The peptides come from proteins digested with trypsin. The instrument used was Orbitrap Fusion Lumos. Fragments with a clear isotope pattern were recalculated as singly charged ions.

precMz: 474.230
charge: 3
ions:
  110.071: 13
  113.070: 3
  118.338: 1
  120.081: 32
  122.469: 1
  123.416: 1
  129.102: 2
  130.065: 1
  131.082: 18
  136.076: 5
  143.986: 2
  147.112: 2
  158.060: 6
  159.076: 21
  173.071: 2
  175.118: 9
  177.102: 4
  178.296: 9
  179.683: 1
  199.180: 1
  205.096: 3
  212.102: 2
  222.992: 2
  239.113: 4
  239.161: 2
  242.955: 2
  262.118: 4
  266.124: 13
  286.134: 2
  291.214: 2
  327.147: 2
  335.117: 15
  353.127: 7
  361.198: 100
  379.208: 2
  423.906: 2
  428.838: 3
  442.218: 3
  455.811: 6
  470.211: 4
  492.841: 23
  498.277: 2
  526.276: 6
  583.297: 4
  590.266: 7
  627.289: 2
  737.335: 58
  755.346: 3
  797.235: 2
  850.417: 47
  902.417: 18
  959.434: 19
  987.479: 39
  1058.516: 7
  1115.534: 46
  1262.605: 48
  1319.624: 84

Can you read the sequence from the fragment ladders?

Precursor: m/z 474.230; charge: 3+; neutral mass: 1419.668 Da.

y series (read from the C-terminus; start 19.018, water plus a proton):
y1 175.118: +156.100 = R
y2 361.198: +186.080 = W
y4 590.266: +229.068 = a gap, perhaps D + N
y5 737.335: +147.069 = F
y6 850.417: +113.082 = L/I
y7 987.479: +137.062 = H
y8 1058.516: +71.037 = A
y9 1115.534: +57.018 = G
y10 1262.605: +147.071 = F
y11 1319.624: +57.019 = G
Intact peptide (MH+) less the final y ion: 101.05 = T

Partial sequence: TGFGAHLF<229.068>WR. Leu and Ile weigh the same, so both are written L.

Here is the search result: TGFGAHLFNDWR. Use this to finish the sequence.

229.068: ND, 229.070 by calculation
Its calculated mass is 1419.668 Da, and the precursor gives 1419.668.

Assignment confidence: 0.99
Annotated peaks: imm(H) at 110.071; imm(F) at 120.081; a2 at 131.082; b2 at 159.076; y1 at 175.118; internal-GF-CO at 177.102; internal-GF at 205.096; internal-FN at 262.118; internal-GAH at 266.124; b6^2+ at 286.134; y2 at 361.198; internal-GAHL at 379.208; y4 at 590.266; y5 at 737.335; y6 at 850.417; y7 at 987.479; y8 at 1058.516; y9 at 1115.534; y10 at 1262.605; y11 at 1319.624